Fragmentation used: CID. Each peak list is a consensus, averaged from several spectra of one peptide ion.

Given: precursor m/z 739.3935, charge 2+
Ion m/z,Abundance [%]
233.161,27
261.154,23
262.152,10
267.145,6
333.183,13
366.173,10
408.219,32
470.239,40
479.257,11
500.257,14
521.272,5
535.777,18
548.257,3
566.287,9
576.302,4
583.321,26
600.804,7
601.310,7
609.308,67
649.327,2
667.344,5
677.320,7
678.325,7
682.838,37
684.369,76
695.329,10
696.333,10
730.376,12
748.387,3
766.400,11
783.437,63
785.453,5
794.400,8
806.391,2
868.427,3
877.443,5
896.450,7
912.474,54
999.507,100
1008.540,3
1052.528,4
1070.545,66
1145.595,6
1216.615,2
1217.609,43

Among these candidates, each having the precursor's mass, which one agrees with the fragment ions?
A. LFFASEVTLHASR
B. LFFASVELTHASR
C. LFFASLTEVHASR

Option A. Ion types: b and y; matched: 23 for A, 20 for B and 18 for C.

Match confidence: 99%
What each peak is:
233.161	a2
261.154	b2
262.152	y2
333.183	y3
366.173	internal-FFA
408.219	b3
470.239	y4
479.257	b4
500.257	y9^2
535.777	y10^2
566.287	b5
583.321	y5
600.804	y11-NH3^2
601.310	y11-NH3^2 isotope
609.308	y11^2
667.344	y6-NH3
677.320	b6-H2O
682.838	y12^2
684.369	y6
695.329	b6
730.376	precursor-H2O^2
766.400	y7-NH3
783.437	y7
794.400	b7
877.443	b8-H2O
912.474	y8
999.507	y9
1008.540	b9
1052.528	y10-H2O
1070.545	y10
1145.595	b10
1216.615	b11
1217.609	y11